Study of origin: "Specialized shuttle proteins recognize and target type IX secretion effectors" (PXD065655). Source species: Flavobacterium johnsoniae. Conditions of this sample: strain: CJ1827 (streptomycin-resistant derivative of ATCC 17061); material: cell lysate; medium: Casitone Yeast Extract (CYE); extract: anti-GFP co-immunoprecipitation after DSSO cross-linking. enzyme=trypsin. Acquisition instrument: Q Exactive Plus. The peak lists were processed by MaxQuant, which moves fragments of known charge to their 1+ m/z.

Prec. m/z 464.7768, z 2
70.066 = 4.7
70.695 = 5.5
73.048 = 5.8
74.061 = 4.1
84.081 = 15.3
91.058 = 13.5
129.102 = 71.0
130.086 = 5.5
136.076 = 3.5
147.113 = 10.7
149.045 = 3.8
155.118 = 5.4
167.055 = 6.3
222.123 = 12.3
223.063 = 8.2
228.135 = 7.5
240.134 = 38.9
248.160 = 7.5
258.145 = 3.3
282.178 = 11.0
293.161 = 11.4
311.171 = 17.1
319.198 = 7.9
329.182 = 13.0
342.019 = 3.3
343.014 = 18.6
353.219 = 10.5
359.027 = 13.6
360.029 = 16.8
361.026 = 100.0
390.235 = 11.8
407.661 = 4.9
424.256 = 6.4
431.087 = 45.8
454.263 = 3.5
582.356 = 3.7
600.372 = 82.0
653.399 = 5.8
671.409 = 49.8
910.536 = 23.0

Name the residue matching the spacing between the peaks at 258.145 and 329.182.
The match is alanine (A): gap 71.037, residue mass 71.037.

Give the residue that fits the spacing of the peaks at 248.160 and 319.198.
That is a gap of 71.038, so it matches alanine (A) (residue mass 71.037).

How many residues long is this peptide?
9 residues in total.

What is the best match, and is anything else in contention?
{"EKAPLAATK": 0.99}

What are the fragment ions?
y1 = 147.113, y2 = 248.160, y3 = 319.198, y4 = 390.235, y6 = 600.372, y7 = 671.409, b2 = 258.145, b3 = 329.182, y1-H2O = 129.102, y1-NH3 = 130.086, y6-H2O = 582.356, y7-H2O = 653.399, b2-H2O = 240.134, b3-H2O = 311.171, int(APLA) = 353.219, int(PLAAT) = 454.263, Imm-P = 70.066, Imm-T = 74.061, Imm-K-NH3 = 84.081

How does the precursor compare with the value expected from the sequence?
m/z calculated: 464.7767. Resulting error: +0.1 ppm.

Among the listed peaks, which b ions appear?
b2 and b3.

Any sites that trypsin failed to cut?
1, on the C-terminal side of K2.